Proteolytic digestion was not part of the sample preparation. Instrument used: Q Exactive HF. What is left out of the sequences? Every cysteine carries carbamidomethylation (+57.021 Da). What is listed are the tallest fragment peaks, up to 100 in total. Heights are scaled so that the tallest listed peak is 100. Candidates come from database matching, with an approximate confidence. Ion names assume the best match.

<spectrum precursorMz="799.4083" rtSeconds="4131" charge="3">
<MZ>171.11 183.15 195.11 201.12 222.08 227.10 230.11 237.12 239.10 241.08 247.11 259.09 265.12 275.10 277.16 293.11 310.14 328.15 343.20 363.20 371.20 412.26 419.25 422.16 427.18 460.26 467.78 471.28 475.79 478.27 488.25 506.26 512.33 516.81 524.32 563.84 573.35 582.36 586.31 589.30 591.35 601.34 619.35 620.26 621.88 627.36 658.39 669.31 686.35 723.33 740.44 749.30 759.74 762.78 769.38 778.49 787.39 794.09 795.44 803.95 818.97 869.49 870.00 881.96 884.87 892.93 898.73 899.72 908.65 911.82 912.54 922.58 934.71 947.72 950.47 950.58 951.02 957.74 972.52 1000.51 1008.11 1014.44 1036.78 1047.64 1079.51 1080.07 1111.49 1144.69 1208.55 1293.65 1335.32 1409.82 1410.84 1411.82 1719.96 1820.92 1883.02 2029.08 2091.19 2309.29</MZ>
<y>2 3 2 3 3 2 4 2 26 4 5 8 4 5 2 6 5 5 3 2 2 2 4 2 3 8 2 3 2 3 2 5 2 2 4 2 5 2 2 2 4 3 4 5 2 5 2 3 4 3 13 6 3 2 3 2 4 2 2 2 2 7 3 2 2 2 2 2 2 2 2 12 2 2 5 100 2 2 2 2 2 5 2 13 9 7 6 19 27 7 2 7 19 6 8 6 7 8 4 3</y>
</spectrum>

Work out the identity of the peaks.
- y2, 239.10
- b3, 230.11
- b4, 343.20
- b6, 627.36
- b7, 740.44
- b8++, 419.25
- b9, 950.58
- b9++, 475.79
- b10, 1047.64
- b10++, 524.32
- b11, 1144.69
- b14, 1409.82
- b19, 2029.08
- b11-H2O++, 563.84
- b18-NH3, 1883.02
- a9, 922.58
- int GI, 171.11
- int PP, 195.11
- int PE, 227.10
- int TY-CO, 237.12
- int EE-H2O, 241.08
- int TY-H2O, 247.11
- int EE, 259.09
- int TY, 265.12
- int YE-H2O, 275.10
- int YE, 293.11
- int PET-H2O, 310.14
- int PET, 328.15
- int PPPA, 363.20
- int YEE, 422.16
- int PPPPA, 460.26
- int PPPAPE, 589.30
- int PETYE, 620.26
- int PETYEE, 749.30

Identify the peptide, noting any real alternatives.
{"TAGIQRIPLPPPPAPETYEEYG": 0.99}

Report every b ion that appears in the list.
b3, b4, b6, b7, b8, b9, b10, b11, b14 and b19.

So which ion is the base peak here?
For m/z 950.58, the assignment is b9: the first 9 residues (TAGIQRIPL), charge 1+.